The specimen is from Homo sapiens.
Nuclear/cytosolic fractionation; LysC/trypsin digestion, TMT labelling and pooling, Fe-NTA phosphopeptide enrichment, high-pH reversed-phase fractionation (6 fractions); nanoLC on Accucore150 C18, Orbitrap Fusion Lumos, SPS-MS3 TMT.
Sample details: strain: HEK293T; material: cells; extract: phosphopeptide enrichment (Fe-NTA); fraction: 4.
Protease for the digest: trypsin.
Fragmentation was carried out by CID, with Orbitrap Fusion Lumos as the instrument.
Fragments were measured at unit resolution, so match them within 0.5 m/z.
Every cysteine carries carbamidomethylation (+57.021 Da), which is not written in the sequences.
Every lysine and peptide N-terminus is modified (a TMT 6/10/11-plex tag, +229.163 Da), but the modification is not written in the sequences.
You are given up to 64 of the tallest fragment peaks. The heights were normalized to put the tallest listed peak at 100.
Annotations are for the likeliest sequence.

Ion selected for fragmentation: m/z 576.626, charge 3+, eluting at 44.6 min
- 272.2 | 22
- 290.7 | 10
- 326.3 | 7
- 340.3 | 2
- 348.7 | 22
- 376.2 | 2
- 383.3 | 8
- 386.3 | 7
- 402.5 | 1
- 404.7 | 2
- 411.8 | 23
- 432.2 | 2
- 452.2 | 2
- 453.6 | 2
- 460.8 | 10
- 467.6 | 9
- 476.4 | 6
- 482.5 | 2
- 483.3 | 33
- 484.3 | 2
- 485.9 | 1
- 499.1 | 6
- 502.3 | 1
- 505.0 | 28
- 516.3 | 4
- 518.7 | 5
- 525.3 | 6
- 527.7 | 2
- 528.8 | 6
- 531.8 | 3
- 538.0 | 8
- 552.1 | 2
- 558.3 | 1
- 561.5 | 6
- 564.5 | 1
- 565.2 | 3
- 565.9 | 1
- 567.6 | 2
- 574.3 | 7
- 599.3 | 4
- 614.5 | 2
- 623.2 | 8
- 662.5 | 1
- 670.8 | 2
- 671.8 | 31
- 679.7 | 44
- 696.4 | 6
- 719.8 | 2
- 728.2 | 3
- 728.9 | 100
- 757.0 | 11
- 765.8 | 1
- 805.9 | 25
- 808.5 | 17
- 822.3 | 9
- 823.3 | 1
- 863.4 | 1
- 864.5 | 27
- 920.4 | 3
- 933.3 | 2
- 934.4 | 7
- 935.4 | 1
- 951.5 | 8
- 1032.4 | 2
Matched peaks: b12^2+ 728.9; b12-H3PO4^2+ or b5 679.7; b3 483.3; b11^2+ 671.8; b14^2+ 805.9; y9-H3PO4^2+ 411.8; y3 272.2; y7^2+ 348.7; b6 808.5; b14-H3PO4^2+ 757.0; b4^2+ 290.7; y9^2+ 460.8; b8-H3PO4^2+ 467.6; y8-H3PO4^2+ 383.3; y10-H3PO4 951.5; y4 386.3; y12-H3PO4^2+ 574.3; y10-H3PO4^2+ 476.4; y7 696.4; y6 599.3; y9 920.4; b3 isotope 484.3; y8 863.4
Possible peptides:
1. PGVPVEGS(ph)PGRNPGV, 99%
PTMs: phosphorylation on S8
Monoisotopic mass: 1726.8606 Da
Share of listed intensity explained: 70%
Bonds covered: 9 of 14
Source protein: Metal transporter CNNM3 (CNNM3, Q8NE01)
Species: Homo sapiens
Residues the ladder does not order: P1-V3, V5-E6, G10-R11, P13-G14